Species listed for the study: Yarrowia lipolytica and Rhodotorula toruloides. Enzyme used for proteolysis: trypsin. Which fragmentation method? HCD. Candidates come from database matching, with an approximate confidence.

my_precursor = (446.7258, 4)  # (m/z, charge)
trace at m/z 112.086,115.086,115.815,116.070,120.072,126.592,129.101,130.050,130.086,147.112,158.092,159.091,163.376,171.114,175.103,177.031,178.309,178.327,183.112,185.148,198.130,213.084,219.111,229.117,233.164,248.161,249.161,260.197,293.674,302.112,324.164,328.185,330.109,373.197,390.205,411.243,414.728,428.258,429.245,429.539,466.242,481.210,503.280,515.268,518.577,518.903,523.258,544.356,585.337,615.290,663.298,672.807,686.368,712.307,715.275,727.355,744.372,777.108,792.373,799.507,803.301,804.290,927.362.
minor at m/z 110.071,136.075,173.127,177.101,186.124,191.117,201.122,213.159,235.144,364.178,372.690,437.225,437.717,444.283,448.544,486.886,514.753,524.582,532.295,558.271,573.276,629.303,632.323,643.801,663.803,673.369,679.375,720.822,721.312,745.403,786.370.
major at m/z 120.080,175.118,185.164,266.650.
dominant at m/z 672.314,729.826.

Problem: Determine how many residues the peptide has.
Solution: Peptide length = 16 residues.

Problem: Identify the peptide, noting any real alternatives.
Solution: IVIDGGNSHFPDSNRR 99%

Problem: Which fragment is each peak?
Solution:
175.118 → y1+
532.295 → y4+
266.650 → y4++
324.164 → y5++
744.372 → y6+
372.690 → y6++
514.753 → y8++
558.271 → y9++
615.290 → y10++
643.801 → y11++
429.539 → y11+++
672.314 → y12++
448.544 → y12+++
729.826 → y13++
486.886 → y13+++
786.370 → y14++
524.582 → y14+++
213.159 → b2+
158.092 → y1-NH3+
515.268 → y4-NH3+
364.178 → y6-NH3++
663.803 → y12-NH3++
720.822 → y13-H2O++
721.312 → y13-NH3++
185.164 → a2+
201.122 → int ID-CO
229.117 → int ID
328.185 → int VID
110.071 → immonium H
112.086 → immonium R-NH3
120.080 → immonium F

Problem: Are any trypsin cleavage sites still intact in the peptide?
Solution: Missed cleavage count: 1; located after R15.

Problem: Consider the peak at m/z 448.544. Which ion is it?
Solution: It is y12+++ at m/z 448.544: the last 12 residues (GGNSHFPDSNRR), charge 3+.

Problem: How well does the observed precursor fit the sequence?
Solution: The calculated m/z comes out at 446.7263, for an error of -1.1 ppm.